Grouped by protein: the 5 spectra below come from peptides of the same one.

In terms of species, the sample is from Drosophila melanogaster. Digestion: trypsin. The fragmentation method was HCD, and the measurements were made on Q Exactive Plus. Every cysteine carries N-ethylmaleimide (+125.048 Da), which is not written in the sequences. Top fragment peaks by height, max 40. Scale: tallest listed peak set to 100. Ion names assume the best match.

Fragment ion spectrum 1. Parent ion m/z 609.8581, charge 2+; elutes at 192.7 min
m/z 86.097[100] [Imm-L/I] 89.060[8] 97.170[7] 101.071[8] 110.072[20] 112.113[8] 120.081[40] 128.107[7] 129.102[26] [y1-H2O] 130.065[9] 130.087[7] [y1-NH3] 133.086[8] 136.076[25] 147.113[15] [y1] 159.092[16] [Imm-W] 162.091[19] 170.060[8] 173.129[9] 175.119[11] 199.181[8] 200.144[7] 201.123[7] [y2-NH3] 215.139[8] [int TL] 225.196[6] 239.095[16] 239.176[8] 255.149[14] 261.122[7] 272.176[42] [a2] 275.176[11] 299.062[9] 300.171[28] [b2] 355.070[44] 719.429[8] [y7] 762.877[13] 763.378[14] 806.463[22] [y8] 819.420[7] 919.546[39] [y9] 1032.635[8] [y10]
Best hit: WLISTLSSLAK, near certain, 99%

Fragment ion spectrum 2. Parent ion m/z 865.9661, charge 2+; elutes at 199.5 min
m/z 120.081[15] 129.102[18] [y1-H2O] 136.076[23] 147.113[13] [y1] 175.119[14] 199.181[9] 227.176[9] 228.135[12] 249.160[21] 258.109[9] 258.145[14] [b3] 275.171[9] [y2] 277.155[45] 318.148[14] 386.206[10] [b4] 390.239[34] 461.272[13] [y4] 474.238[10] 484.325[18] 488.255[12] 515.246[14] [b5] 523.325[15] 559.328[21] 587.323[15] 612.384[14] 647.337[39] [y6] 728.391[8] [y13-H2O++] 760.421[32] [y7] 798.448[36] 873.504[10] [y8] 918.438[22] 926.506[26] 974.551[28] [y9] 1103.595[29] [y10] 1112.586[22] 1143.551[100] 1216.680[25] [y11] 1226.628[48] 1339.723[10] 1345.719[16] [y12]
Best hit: TGVQELETILGESVQK, near certain, 99%

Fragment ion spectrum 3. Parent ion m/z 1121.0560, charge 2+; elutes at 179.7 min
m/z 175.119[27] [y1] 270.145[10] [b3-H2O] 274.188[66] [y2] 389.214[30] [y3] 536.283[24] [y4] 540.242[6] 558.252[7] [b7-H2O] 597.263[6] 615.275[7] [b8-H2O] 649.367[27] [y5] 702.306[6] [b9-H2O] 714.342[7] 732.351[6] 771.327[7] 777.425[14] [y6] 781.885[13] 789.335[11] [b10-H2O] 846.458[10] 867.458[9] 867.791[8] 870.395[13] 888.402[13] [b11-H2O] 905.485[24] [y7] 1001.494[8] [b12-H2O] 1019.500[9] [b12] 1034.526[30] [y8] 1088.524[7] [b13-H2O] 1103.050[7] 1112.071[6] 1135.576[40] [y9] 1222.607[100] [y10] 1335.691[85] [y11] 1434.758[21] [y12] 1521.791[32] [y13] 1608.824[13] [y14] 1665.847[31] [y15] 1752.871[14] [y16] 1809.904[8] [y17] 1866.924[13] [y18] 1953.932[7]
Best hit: SSLSGGSGSSVLSTEQQLFDVR, near certain, 99%

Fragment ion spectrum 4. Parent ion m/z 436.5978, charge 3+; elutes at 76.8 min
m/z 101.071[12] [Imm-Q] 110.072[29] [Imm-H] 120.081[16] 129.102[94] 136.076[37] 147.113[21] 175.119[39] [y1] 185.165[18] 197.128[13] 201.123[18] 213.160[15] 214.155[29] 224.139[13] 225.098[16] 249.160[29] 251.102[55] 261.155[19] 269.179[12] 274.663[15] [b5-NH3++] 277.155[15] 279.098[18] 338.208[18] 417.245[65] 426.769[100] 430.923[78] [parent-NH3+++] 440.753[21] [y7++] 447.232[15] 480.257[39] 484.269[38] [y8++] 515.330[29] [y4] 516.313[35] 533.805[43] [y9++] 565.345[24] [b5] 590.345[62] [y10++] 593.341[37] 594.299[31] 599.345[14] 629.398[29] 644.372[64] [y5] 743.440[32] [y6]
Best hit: KLVSHVEQLVR, near certain, 99%

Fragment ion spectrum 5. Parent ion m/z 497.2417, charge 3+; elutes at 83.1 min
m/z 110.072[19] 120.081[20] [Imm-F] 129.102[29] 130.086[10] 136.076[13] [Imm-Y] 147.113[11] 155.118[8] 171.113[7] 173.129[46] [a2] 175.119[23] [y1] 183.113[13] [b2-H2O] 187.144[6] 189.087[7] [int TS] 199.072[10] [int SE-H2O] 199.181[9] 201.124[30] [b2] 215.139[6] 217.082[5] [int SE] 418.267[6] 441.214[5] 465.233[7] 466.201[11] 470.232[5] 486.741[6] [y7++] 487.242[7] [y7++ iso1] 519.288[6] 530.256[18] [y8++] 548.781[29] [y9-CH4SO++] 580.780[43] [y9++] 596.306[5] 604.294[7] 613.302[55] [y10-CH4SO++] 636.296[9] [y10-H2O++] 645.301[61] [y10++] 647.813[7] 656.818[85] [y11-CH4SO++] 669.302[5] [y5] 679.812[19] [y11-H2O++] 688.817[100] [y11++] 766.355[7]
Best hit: LSETSFRPM[+15.9949]YSR, near certain, 99%

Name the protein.
HEAT repeat-containing protein 1 homolog (Heatr1, Q9VM75).